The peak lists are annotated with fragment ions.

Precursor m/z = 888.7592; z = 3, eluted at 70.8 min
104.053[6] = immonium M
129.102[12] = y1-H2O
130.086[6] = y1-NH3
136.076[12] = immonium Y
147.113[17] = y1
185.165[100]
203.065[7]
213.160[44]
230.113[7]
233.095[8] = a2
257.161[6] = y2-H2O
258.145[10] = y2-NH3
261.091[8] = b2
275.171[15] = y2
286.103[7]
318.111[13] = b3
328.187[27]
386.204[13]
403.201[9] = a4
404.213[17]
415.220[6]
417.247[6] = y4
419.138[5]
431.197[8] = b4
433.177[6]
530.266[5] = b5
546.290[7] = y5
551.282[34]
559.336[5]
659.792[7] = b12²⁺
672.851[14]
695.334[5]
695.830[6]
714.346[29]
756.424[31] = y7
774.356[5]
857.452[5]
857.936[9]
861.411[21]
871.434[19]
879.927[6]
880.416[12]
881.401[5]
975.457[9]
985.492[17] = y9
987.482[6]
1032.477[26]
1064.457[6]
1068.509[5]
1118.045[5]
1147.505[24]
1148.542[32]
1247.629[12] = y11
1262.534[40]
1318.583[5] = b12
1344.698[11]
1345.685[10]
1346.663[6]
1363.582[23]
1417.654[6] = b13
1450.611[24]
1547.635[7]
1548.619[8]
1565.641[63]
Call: MEGLVQADKC(cam)EGVVYNDPIEAAQK [very strong, 99%]
Intensity explained: 24%
Bonds covered: 12 of 23
From protein: Bifunctional metallophosphatase/5'-nucleotidase (DWX27_13730, A0AAQ0RSH0)
Residues: 189-212
Taxon: Bacteroides intestinalis
Measured neutral mass: 2663.256 Da
Stretches of unproven order: M1-E2, Q6-G12, V14-Y15, N16-D17, P18-I19
Looks chimeric with: LVDSTDDGNFYFEQK (2+), giving b2 at 213.160 | b3 at 328.187 | y3 at 404.213 | b4 at 415.220 | y4 at 551.282 | y5 at 714.346 | y6 at 861.411 | y7 at 975.457 | y8 at 1032.477 | b10 at 1064.457 | y9 at 1147.505 | y10 at 1262.534 | y11 at 1363.582 | y12 at 1450.611 | y13 at 1565.641

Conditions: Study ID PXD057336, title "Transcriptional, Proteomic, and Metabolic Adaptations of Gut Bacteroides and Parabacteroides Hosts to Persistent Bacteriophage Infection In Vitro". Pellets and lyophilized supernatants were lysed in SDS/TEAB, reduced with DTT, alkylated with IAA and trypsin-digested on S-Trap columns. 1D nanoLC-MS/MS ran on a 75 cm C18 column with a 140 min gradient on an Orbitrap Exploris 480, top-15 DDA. Cleavage enzyme: trypsin. Acquired on Orbitrap Exploris 480 with HCD.